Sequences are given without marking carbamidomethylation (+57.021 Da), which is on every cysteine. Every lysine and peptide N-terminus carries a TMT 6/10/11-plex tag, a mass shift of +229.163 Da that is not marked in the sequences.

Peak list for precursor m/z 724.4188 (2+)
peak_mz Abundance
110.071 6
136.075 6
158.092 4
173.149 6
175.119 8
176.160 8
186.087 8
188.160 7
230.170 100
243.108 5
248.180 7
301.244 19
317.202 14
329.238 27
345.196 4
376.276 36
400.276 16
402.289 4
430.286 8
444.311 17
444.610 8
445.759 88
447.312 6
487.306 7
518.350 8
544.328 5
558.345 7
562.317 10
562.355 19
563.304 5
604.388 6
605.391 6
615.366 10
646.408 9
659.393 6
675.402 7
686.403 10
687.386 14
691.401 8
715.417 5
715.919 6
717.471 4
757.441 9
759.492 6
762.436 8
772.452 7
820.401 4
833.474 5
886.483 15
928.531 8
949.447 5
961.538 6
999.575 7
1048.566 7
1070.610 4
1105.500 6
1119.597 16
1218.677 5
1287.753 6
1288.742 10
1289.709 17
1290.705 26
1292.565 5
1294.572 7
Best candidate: VASGAAAEWK (very high)
Precursor error: -0.4 ppm
Bond coverage: 9 of 9
Protein match: NADH-ubiquinone oxidoreductase 75 kDa subunit, mitochondrial (Ndufs1, Q66HF1)
Residues: 502-511
Taxon: Rattus norvegicus
Neutral mass: 1446.823 Da
Annotated peaks: 230.170 [whole tag]; 301.244 [a1]; 329.238 [b1]; 376.276 [y1]; 400.276 [b2]; 487.306 [b3]; 544.328 [b4]; 562.355 [y2]; 615.366 [b5]; 686.403 [b6]; 691.401 [y3]; 715.417 [precursor-H2O^2]; 715.919 [precursor-H2O^2 isotope]; 757.441 [b7]; 762.436 [y4]; 833.474 [y5]; 886.483 [b8]; 961.538 [y7]; 1048.566 [y8]; 1119.597 [y9]

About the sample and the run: Source organism: Rattus norvegicus. Sample conditions: strain: INS-1E; material: cell lysate; medium: Krebs-Ringer bicarbonate HEPES buffer; multiplexed conditions: high glucose 16.7 mM and low glucose 2.5 mM at 5, 30 and 60 min. Protease: trypsin. Analysis was carried out on LTQ Orbitrap Elite.